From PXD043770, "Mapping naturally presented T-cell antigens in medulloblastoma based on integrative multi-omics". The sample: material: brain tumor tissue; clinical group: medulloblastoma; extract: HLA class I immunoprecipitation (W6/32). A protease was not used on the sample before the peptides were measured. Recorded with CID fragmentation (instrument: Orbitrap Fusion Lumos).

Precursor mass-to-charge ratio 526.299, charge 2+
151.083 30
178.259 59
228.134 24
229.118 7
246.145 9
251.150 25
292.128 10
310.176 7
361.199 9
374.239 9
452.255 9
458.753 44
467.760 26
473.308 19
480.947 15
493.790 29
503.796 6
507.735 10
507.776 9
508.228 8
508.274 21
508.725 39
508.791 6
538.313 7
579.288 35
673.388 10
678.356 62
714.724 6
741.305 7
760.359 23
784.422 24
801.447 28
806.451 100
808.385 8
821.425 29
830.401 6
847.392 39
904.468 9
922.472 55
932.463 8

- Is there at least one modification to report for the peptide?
  None.

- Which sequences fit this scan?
  HLQAEVKQV
Confidence: very strong
Runners-up: none close

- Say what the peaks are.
  228.13 (y2-H2O), 229.12 (y2-NH3), 246.15 (y2), 251.15 (b2), 361.20 (b3-H2O), 374.24 (y3), 458.75 (b8-H2O 2+), 467.76 (b8 2+), 473.31 (y4), 579.29 (b5), 673.39 (y6), 678.36 (b6), 784.42 (y7-NH3), 801.45 (y7), 806.45 (b7)

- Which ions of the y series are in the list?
  y2, y3, y4, y6 and y7.

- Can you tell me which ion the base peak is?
  m/z: 806.451 | Ion: b7 | Description: the first 7 residues (HLQAEVK), charge 1+

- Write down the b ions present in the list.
  b2, b5, b6, b7 and b8.

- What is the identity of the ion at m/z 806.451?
  Ion: b7. m/z: 806.451. Corresponds to the first 7 residues (HLQAEVK), charge 1+.